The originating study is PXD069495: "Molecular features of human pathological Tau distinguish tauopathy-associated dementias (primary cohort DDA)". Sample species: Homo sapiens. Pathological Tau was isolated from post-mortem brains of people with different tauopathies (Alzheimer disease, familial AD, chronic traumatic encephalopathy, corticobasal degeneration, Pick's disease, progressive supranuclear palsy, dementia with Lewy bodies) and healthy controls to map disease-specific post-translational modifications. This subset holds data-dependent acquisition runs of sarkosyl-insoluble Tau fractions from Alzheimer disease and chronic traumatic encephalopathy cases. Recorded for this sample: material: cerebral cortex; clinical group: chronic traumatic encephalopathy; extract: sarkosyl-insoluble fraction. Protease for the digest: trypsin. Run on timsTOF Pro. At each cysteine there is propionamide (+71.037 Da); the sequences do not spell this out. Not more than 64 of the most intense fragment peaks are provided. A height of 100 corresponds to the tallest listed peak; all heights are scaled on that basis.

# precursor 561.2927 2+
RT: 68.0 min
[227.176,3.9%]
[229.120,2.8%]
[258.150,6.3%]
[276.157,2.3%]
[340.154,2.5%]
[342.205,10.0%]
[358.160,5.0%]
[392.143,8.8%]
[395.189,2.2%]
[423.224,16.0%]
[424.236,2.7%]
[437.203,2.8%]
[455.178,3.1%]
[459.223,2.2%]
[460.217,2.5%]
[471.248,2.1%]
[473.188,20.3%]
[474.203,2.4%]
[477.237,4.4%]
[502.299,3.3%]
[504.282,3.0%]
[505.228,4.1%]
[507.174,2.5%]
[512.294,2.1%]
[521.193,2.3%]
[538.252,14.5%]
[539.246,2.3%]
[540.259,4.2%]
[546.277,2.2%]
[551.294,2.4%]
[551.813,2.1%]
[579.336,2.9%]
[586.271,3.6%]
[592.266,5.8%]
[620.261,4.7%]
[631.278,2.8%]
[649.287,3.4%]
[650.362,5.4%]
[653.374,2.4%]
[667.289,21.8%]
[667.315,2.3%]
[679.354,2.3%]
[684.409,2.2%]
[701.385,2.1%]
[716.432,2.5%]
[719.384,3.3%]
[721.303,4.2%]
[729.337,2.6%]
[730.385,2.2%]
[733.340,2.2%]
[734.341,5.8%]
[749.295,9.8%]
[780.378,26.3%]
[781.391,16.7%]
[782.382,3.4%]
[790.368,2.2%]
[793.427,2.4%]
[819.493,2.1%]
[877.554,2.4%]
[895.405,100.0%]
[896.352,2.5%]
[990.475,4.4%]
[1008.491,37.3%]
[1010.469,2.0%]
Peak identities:
ion	m/z
y2	276.157
y3	423.224
y4	538.252
y5	667.289
y6	780.378
y7	895.405
y8	1008.491
b2	227.176
b3	342.205
y5-H2O	649.287
y8-H2O	990.475
int(LD)	229.120
int(DLE-H2O)	340.154
int(DLE)	358.160
int(EDF)	392.143
int(LDLE)	471.248
int(DLED)	473.188
int(LEDF)	505.228
int(EDFE)	521.193
Potential peptides:
* ILDLEDFEK	99%
Calculated mass: 1120.5652 Da
Precursor error: +5.0 ppm
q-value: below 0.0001
Source protein: Disheveled-associated activator of morphogenesis 2 (DAAM2, Q86T65)
Organism: Homo sapiens
Precursor neutral mass: 1120.571 Da
Stretches of unproven order: E8-K9